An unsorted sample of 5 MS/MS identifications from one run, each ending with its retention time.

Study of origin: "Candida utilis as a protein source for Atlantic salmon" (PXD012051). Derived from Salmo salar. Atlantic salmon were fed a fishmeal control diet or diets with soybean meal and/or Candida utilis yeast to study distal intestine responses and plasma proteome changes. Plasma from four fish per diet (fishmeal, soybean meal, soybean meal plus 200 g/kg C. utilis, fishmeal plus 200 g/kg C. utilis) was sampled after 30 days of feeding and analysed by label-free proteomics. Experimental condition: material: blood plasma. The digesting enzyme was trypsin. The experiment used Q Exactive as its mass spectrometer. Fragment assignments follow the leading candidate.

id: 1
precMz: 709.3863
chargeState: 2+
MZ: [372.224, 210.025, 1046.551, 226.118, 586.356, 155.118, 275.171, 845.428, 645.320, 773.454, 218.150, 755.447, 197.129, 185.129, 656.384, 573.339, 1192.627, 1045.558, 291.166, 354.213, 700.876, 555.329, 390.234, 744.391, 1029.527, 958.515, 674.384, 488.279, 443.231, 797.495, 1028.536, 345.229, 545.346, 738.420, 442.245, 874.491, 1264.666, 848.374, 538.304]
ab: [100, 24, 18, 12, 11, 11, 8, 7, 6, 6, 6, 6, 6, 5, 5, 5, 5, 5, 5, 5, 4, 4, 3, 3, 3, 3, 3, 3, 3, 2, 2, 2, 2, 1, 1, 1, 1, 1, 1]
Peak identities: y2 +AK 218.150, y3 +G 275.171, y4 +P 372.224, y7 +TGD 645.320, y8 +V 744.391, y9 +T 845.428, y10 +L 958.515, y11 +S 1045.558, y12 +F 1192.627, b1 +[+26.0157]-K 155.118, b5 573.339, b6 +T 674.384, b7 +V 773.454, b8 +T 874.491, b10 +GD 1046.551, y4-H2O 354.213, b4-H2O 442.245, b4-NH3 443.231, b5-H2O 555.329, b6-H2O 656.384, b7-H2O 755.447, b10-H2O 1028.536, b10-NH3 1029.527, a3 345.229, a5 545.346, precursor-NH3++ 700.876, int. PGA 226.118
What it could be:
* [+26.0157]-KAFSLTVTGDPGAK, probability 90%
RT: 60.4 min

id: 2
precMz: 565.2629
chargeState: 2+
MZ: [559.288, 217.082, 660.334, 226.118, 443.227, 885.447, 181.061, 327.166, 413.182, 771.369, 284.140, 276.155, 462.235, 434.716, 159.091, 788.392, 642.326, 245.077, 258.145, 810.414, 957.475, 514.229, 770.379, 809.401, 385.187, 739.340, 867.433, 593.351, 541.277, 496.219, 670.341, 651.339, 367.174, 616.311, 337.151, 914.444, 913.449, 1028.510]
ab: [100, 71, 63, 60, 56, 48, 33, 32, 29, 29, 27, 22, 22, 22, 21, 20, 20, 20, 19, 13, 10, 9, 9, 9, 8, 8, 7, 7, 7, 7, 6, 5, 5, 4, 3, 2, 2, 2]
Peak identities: y2 +EK 276.155, y3 +W 462.235, y4 +P 559.288, y5 +T 660.334, y6 +Q 788.392, y7 +P 885.447, y7++ 443.227, b2 +DE 245.077, y2-H2O 258.145, y4-H2O 541.277, y5-H2O 642.326, y6-H2O 770.379, y6-NH3 771.369, y7-H2O 867.433, y7-NH3++ 434.716, a2 217.082, int. PQ 226.118, int. PW 284.140, int. PQT 327.166, int. TPW-H2O 367.174, int. TPW 385.187, int. PWE 413.182, int. TPWE 514.229, int. PQTPWE 739.340, imm. W 159.091
What it could be:
* DEPQTPWEK, probability 99%
RT: 51.5 min

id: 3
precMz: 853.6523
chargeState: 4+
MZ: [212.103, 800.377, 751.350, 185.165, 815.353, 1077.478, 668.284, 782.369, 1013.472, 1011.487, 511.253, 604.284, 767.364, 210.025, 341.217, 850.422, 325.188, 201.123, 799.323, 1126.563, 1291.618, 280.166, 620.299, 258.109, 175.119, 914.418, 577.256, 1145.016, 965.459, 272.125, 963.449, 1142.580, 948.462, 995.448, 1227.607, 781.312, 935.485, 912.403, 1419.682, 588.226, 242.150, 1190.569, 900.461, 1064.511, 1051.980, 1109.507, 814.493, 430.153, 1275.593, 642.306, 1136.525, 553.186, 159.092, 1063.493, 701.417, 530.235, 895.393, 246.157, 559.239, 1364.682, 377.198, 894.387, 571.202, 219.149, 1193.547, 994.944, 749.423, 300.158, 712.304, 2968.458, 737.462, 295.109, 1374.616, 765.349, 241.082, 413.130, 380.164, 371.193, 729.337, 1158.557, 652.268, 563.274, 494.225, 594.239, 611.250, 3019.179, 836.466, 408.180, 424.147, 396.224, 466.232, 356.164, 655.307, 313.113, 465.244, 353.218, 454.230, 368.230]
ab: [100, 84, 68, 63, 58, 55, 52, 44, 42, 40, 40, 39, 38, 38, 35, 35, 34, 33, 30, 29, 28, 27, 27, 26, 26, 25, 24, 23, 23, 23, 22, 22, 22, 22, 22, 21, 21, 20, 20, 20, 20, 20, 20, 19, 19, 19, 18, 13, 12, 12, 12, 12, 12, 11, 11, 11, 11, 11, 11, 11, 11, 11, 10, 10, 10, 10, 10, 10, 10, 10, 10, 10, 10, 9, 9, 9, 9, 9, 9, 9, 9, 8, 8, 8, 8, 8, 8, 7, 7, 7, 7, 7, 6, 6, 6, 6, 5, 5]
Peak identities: y1 +R 175.119, y2 +A 246.157, y4 +W[+31.9898]M[+15.9949] 611.250, y5 +G 668.284, y6 +F 815.353, y6++ 408.180, y7 +V 914.418, y8 +Y 1077.478, y9 +L 1190.569, y10 +T 1291.618, y16++ 994.944, b3 +VLQ 341.217, b6 +EGD 642.306, b7 +S 729.337, b8 +A 800.377, b10 +PN 1011.487, y4-NH3 594.239, y5-CH4SO 604.284, y6-CH4SO 751.350, y7-CH4SO 850.422, y9-CH4SO 1126.563, y11-CH4SO 1364.682, b7-NH3 712.304, b8-H2O 782.369, b20-H2O++ 1051.980, a2 185.165, int. IAD 300.158, int. PNI 325.188, int. LQE 371.193, int. APNI 396.224, int. PNIAD 511.253, imm. W 159.092, y16++ 13C 995.448
What it could be:
* VLQEGDSAPNIADLSTEENHTLYVFGW[+31.9898]M[+15.9949]AR, probability 90%
RT: 125.3 min

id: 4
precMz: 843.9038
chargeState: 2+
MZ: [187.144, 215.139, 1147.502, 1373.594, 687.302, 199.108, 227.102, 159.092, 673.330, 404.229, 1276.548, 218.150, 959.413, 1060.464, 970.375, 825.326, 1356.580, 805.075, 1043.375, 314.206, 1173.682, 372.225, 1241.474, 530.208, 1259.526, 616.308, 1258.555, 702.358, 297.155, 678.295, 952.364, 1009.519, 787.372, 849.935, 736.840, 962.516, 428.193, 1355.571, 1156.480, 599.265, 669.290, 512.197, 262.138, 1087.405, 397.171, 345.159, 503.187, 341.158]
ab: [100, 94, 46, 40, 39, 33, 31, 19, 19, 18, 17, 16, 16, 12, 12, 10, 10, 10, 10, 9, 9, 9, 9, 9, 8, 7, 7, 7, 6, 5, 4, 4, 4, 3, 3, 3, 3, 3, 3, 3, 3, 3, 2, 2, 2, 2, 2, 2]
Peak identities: y2 +AK 218.150, y3 +W 404.229, y5 +PD 616.308, y6 +G 673.330, y7 +N 787.372, y9 +DG 959.413, y10 +T 1060.464, y11 +S 1147.502, y12 +E 1276.548, y13 +P 1373.594, y13++ 687.302, y14++ +V 736.840, b2 +TI 215.139, b3 +V 314.206, y12-NH3 1259.526, y13-NH3 1356.580, y13-H2O++ 678.295, a2 187.144, int. PE-CO 199.108, int. PE 227.102, int. PESTD 530.208, imm. W 159.092
What it could be:
* TIVPESTDGNGPDWAK, probability 99%
RT: 66.4 min

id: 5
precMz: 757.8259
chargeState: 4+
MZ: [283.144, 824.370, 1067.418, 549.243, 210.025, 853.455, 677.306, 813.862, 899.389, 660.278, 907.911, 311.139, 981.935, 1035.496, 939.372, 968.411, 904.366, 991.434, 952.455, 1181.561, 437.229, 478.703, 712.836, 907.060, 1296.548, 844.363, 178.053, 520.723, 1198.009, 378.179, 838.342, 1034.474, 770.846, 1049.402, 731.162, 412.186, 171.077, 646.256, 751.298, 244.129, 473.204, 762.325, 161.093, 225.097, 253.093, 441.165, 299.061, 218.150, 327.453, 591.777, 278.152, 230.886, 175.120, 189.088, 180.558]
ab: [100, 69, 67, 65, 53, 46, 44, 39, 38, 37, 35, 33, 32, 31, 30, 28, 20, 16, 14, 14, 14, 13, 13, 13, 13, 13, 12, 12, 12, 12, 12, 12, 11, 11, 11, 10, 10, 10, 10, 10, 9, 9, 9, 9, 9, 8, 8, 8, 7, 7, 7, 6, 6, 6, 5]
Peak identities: y2 +AK 218.150, y3 +C[+57.0215] 378.179, y5 +GN 549.243, y6 +Q 677.306, y7 +F 824.370, y8 +K 952.455, y11 +DND 1296.548, y12++ +K 712.836, y14++ +SD 813.862, y16++ +ST 907.911, b2 +FY 311.139, b3 +T 412.186, b6 +SHN[+0.9840] 751.298, b8 +GM 939.372, b9 +Q 1067.418, y6-NH3 660.278, y16-NH3++ 899.389, b9-H2O 1049.402, a2 283.144, int. TS-CO 161.093, int. TS-H2O 171.077, int. TS 189.088, int. SH 225.097, int. DK 244.129, int. HN[+0.9840] 253.093
What it could be:
* FYTSHN[+0.9840]GMQFSTSDKDNDKFQGNC[+57.0215]AK, probability 95%
RT: 48.8 min